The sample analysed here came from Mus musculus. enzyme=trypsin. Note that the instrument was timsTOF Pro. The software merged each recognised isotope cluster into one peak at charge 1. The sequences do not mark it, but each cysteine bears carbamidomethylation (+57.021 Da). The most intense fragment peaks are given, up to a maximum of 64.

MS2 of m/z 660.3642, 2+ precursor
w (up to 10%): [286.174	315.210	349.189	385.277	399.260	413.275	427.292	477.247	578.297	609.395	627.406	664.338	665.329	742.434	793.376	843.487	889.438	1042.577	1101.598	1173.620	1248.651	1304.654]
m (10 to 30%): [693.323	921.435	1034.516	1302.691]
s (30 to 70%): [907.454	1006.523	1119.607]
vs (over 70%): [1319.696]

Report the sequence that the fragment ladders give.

The precursor at m/z 660.3642, charge 2+, has a neutral mass of 1318.714 Da.

The y series is read from the C-terminus and starts from water plus a proton (19.018):
y? 349.189: +330.171 = an open gap
y? 477.247: +128.058 = Q
y? 578.297: +101.050 = T
y? 693.323: +115.026 = D
y? 907.454: +214.131 = perhaps L/I + T (order unknown)
y? 1006.523: +99.069 = V
y? 1119.607: +113.084 = L/I
End of the y ladder to MH+: 200.11 = perhaps L/I + S, or T + V (order unknown)

b series, N-terminal end first, starting from the mass of a proton (1.007):
b? 413.275: +412.268 = an open gap
b? 627.406: +214.131 = perhaps L/I + T (order unknown)
b? 742.434: +115.028 = D
b? 843.487: +101.053 = T
b? 1042.577: +199.090 = perhaps A + Q (order unknown)
b? 1173.620: +131.043 = M
Last b ion to whole peptide (MH+, less water): 128.09 = K

Across the two ladders, b 1042.577 to the complement of y 349.189: 71.04 = A

These steps get as far as <gap 200.11>LV<gap 214.131>DTQAMK, leaving the gaps open. L is written for L/I.

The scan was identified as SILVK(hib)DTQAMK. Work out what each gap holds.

200.11: SI, 200.116 by calculation
214.131: K(hib), 214.132 by calculation
Total: 1318.717 Da calculated, 1318.714 Da from the precursor.

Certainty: 90%
Marked peaks: y9 (1119.607); y7 (907.454); y8 (1006.523); y6 (693.323); y5 (578.297); b4 (413.275); b5 (627.406); y9-H2O (1101.598); b9 (1042.577); y3 (349.189); b6 (742.434); y4 (477.247); b10 (1173.620); y7-H2O (889.438); int LVK(hib) (427.292); b7 (843.487); b5-H2O (609.395)